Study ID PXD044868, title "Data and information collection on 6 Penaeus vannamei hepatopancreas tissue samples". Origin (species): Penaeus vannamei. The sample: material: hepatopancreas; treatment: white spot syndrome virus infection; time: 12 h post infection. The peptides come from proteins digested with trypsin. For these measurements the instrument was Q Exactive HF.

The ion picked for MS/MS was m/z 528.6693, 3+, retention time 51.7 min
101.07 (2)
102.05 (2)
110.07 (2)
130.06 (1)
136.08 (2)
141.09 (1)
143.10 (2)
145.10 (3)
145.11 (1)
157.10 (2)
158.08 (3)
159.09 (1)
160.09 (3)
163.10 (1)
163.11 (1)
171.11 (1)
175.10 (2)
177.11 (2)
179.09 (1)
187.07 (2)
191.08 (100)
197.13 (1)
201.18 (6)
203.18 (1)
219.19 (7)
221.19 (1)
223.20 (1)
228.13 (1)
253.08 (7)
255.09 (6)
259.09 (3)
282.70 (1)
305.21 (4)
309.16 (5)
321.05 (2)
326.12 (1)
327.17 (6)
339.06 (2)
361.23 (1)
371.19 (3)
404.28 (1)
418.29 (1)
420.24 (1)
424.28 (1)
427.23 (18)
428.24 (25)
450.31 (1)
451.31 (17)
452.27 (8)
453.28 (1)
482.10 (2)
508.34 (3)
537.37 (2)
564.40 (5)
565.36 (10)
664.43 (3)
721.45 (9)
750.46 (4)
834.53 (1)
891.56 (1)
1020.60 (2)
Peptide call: (itraq8)-FIVGLGEIK(itraq8) (confidence 0.99)
PTMs: an iTRAQ 8-plex tag on the N-terminus and an iTRAQ 8-plex tag on K9
Monoisotopic mass: 1582.9908 Da
Mass error: -3.0 ppm
Backbone bonds with an ion: 7 of 8
Source protein: Putative dystrophin, isoforms A/C/F/G/H isoform X7 (C7M84_023128, A0A3R7MR35)
Stretches of unproven order: F1-I2
What each peak is: 451.31 = y1+ | 565.36 = b2+ | 721.45 = b4+ | 452.27 = y6-NH3++ | 564.40 = y2+ | 750.46 = y4+ | 664.43 = b3+ | 1020.60 = b7+ | 102.05 = immonium E | 537.37 = a2+ | 424.28 = a1+ | 891.56 = b6+ | 282.70 = y2++ | 834.53 = b5+ | 228.13 = internal GLG